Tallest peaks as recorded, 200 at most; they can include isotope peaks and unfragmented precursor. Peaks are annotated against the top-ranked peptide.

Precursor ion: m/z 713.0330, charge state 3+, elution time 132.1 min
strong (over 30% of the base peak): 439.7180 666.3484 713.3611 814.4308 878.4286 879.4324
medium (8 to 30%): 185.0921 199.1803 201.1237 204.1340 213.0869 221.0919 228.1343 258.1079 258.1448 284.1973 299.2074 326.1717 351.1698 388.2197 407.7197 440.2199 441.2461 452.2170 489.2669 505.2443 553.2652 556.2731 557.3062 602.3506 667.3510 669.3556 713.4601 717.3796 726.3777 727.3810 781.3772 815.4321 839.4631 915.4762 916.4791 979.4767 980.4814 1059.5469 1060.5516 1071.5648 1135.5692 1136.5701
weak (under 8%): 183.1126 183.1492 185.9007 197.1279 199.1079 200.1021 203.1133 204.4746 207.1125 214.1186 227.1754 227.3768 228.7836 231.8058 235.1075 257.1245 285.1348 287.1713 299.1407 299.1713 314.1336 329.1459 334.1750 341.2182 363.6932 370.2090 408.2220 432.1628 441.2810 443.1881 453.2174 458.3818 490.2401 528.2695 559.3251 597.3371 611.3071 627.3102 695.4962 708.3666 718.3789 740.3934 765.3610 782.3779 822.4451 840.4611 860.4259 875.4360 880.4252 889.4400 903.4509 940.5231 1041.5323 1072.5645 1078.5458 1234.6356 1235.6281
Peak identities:
204.1340: y2
351.1698: y3
452.2170: y4
553.2652: y5
666.3484: y6
781.3772: y7
878.4286: y8
439.7180: y8(2+)
979.4767: y9
490.2401: y9(2+)
1078.5458: y10
1135.5692: y11
284.1973: b3
341.2182: b4
597.3371: b7
726.3777: b8
839.4631: b9
1059.5469: b11
287.1713: y3-CH4SO
388.2197: y4-CH4SO
489.2669: y5-CH4SO
602.3506: y6-CH4SO
717.3796: y7-CH4SO
814.4308: y8-CH4SO
860.4259: y8-H2O
407.7197: y8-CH4SO(2+)
915.4762: y9-CH4SO
1071.5648: y11-CH4SO
1234.6356: y12-CH4SO
708.3666: b8-H2O
1041.5323: b11-H2O
183.1126: int VT-H2O
185.0921: int PD-CO
199.1079: int TP
200.1021: int AQ
201.1237: int VT
213.0869: int PD
221.0919: int YG
228.1343: int LGG
257.1245: int GAQ
258.1079: int QE
258.1448: int GVT
299.1713: int ALGG
314.1336: int TPD
326.1717: int PDL
329.1459: int AQE
334.1750: int LYG
528.2695: int PDLTT
408.2220: y8-CH4SO(2+) iso1
440.2199: y8(2+) iso1
453.2174: y4 iso1
667.3510: y6 iso1
718.3789: y7-CH4SO iso1
727.3810: b8 iso1
782.3779: y7 iso1
815.4321: y8-CH4SO iso1
840.4611: b9 iso1
879.4324: y8 iso1
916.4791: y9-CH4SO iso1
980.4814: y9 iso1
1060.5516: b11 iso1
1072.5645: y11-CH4SO iso1
1136.5701: y11 iso1
Top hit: VALGGAQELYGVTPDLTTM(+15.99)GK (99%)
Modifications: oxidation on M19
Formula: C93H153N23O32S
Intensity explained: 74%
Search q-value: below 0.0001
Taxon: Chlorobaculum tepidum

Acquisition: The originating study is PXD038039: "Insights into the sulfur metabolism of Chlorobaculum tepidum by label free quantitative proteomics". Sampled organism(s): Chlorobaculum tepidum TLS. Lysis in S-TRAP buffer, TCEP/IAA, S-TRAP digestion, C18 desalting; nanoLC (C18, 45 min gradient for globules, 180 min for cells) on Orbitrap Fusion Lumos, DDA, HCD. Conditions of this sample: material: whole cell lysate; time: 40 hours post incubation. The digestion used trypsin. Fragmentation by HCD.